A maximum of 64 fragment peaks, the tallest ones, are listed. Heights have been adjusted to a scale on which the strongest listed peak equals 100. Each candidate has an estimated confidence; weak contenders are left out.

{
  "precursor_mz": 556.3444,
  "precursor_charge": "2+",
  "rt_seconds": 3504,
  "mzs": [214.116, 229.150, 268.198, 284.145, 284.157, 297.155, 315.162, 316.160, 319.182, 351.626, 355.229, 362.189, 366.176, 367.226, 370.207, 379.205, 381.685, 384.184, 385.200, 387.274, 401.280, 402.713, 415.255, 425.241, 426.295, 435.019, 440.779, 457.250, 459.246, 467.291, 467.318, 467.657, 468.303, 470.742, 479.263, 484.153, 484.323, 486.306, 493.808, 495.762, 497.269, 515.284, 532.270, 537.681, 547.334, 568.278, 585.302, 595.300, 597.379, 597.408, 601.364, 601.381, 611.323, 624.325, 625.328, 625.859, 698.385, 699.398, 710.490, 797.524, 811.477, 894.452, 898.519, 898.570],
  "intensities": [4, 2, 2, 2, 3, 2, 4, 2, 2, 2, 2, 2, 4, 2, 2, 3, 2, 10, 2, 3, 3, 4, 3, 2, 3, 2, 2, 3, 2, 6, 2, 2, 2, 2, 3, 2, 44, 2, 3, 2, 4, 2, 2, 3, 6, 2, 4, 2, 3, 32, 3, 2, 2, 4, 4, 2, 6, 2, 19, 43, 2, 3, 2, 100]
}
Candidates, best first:
#1 [+57.0215]-GVTSILPVLR	likely, 65%
Measured neutral mass: 1110.674 Da
Annotated peaks: 214.116: b2 | 297.155: b3-H2O | 315.162: b3 | 384.184: b4-H2O | 387.274: y3 | 415.255: int TSIL | 440.779: y8-H2O++ | 467.291: y4-NH3 | 484.323: y4 | 497.269: b5-H2O | 515.284: b5 | 547.334: prec-H2O++ | 597.408: y5 | 710.490: y6 | 797.524: y7 | 898.570: y8

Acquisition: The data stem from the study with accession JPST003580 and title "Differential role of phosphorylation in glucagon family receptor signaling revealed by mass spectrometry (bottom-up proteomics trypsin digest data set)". This one is from Homo sapiens. Recorded for this sample: strain: FreeStyle 293-F; material: cells; treatment: biotinylated GCGR agonist; dose: 1 µM; time: 10 min. The sample was digested using trypsin.